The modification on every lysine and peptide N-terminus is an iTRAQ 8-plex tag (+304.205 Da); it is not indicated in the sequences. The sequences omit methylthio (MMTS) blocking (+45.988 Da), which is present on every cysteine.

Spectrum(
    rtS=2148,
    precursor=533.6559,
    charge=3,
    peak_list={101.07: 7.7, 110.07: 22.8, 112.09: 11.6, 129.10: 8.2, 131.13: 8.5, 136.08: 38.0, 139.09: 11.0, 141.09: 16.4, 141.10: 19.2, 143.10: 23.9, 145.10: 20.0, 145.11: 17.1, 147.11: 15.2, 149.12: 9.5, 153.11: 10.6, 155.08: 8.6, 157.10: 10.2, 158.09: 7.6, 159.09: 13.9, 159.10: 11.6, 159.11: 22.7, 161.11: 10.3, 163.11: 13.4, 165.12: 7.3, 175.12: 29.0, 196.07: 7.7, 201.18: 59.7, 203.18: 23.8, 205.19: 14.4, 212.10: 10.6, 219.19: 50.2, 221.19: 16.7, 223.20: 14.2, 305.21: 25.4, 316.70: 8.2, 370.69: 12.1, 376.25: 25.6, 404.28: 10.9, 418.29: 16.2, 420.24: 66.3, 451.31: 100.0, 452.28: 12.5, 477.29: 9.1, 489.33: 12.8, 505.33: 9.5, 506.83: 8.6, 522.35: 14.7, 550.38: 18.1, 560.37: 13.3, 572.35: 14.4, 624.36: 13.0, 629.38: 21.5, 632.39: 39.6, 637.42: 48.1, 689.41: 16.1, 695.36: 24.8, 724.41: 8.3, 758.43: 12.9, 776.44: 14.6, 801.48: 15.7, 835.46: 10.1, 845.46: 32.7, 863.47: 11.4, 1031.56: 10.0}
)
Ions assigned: y1 +K at 451.31, y2 +V at 550.38, y3 +S at 637.42, b1 +D at 420.24, b3 +LV at 632.39, b4 +G at 689.41, b5 +S at 776.44, b6 +S at 863.47, b5-H2O at 758.43, b6-H2O at 845.46, b8-H2O at 1031.56, a2 at 505.33
Interpretation: DLVGSSVSVK [0.99]
Chemical formula: C56[13C]14H123N17[15N]2O22
Calculated monoisotopic mass: 1597.9500 Da
Mass error: -2.6 ppm
Matched intensity: 31%
Backbone bonds with an ion: 8 of 9

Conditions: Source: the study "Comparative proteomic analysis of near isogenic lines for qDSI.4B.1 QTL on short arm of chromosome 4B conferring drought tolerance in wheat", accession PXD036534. The sample is from Triticum aestivum. Conditions of this sample: strain: near-isogenic line pair qDSI.4B.1-8; material: flag leaf; time: 7 days after anthesis; fraction: 8. Peptides were produced with trypsin as the protease. Run on Q Exactive HF.